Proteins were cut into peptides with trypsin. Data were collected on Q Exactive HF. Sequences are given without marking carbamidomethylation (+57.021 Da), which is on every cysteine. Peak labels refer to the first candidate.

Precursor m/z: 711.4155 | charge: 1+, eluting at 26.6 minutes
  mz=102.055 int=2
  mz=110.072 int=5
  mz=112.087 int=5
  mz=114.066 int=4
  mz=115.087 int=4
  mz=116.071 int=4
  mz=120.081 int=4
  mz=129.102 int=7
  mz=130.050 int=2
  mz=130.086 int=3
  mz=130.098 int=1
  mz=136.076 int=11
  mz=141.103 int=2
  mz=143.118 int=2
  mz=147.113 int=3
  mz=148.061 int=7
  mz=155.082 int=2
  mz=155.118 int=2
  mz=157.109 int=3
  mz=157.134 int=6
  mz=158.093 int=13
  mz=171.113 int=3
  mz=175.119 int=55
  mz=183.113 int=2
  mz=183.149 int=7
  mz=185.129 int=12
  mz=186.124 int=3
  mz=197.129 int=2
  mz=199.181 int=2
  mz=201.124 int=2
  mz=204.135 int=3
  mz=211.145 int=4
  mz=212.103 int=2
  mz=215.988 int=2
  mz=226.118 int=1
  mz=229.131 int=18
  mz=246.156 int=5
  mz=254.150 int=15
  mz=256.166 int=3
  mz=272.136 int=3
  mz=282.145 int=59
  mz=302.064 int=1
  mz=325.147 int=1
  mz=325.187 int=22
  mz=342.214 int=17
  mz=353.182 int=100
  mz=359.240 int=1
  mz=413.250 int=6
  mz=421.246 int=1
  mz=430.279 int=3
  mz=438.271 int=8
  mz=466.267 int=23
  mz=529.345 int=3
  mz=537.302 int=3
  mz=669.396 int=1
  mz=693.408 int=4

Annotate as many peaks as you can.
175.119 is y1 +R | 246.156 is y2 +A | 359.240 is y3 +L | 430.279 is y4 +A | 529.345 is y5 +V | 282.145 is b3 +(-17.03)-QAV | 353.182 is b4 +A | 466.267 is b5 +L | 537.302 is b6 +A | 157.109 is y1-H2O | 413.250 is y4-NH3 | 155.082 is a2 | 254.150 is a3 | 325.187 is a4 | 438.271 is a5 | 693.408 is precursor-H2O | 143.118 is AV-CO internal | 157.134 is AL-CO internal | 171.113 is AV internal | 185.129 is AL internal | 256.166 is ALA internal | 112.087 is imm R-NH3

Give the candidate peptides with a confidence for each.
(-17.03)-QAVALAR (confident, 99%)